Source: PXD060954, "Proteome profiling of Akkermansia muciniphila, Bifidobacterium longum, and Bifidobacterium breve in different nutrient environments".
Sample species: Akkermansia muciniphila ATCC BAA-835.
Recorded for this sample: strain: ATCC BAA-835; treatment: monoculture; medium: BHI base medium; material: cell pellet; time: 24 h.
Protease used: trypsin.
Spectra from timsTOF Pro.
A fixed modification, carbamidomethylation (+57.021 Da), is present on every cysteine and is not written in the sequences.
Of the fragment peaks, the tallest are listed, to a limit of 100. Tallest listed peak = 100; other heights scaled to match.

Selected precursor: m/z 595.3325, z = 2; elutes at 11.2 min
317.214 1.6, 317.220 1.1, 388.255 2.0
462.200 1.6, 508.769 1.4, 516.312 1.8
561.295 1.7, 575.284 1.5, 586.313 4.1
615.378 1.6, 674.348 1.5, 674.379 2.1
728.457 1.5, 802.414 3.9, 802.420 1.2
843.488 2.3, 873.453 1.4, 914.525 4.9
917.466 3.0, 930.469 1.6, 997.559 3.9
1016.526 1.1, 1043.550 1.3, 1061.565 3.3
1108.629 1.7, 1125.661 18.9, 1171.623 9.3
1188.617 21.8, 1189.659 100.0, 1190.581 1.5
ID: KM[Oxidation]ADIVQAGLK
Match confidence: confident
PTMs: oxidation on M2
Precursor error: -2.7 ppm
Backbone bonds with an ion: 10 of 10
From protein: Uncharacterized protein (Amuc_1411, B2UKW1)
Protein positions: 53-63
Organism: Akkermansia muciniphila
Stretches of unproven order: none
Fragment matches: precursor at 1189.659, y9 at 914.525, b7 at 802.414, y10-CH4SO at 997.559, y10 at 1061.565, y8 at 843.488, y4 at 388.255, y5 at 516.312, b9 at 930.469, y6 at 615.378, b4 at 462.200, y7 at 728.457, b6 at 674.348, b5 at 575.284, b8 at 873.453, b10 at 1043.550, y3 at 317.220